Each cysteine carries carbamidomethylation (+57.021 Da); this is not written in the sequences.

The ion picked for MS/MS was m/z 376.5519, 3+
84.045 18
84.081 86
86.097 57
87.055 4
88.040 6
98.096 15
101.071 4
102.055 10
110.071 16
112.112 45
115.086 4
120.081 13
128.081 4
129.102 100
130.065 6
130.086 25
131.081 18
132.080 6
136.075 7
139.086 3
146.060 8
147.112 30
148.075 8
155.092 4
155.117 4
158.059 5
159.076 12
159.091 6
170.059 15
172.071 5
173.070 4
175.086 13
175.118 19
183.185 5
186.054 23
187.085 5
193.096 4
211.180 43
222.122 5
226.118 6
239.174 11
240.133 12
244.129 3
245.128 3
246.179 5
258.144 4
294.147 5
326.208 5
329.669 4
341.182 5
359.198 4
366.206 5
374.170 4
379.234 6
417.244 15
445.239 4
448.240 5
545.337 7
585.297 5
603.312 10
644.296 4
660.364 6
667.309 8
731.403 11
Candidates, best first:
* (+26.02)-VLSAADKGNVK (0.85)
PTMs: an acetaldehyde adduct on the N-terminus | Precursor error: -0.7 ppm | Bonds covered: 8 of 10 | Protein: Hemoglobin subunit alpha (HBA, P01966) | Residues: 2-12 | Precursor neutral mass: 1126.634 Da
Fragment matches: K-NH3 immonium = 84.081; L/I immonium = 86.097; N immonium = 87.055; D immonium = 88.040; a1 = 98.096; y1-H2O = 129.102; y1-NH3 = 130.086; y1 = 147.112; a2 = 211.180; b2 = 239.174; y2 = 246.179; b3 = 326.208; y7(2+) = 366.206; b4-H2O = 379.234; y4 = 417.244; y9(2+) = 445.239; y5 = 545.337; y6 = 660.364; y7 = 731.403

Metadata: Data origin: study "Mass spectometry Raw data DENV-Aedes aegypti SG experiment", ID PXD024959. The study covers Aedes aegypti and Dengue virus. DENV2 virions grown in C6/36 cells, sucrose-gradient purified, incubated 1 h at 30 °C with or without salivary gland extract, re-purified, heat inactivated, precipitated, trypsin digested; LC-MS/MS on Orbitrap; Mascot/Scaffold search. The peptides come from proteins digested with trypsin.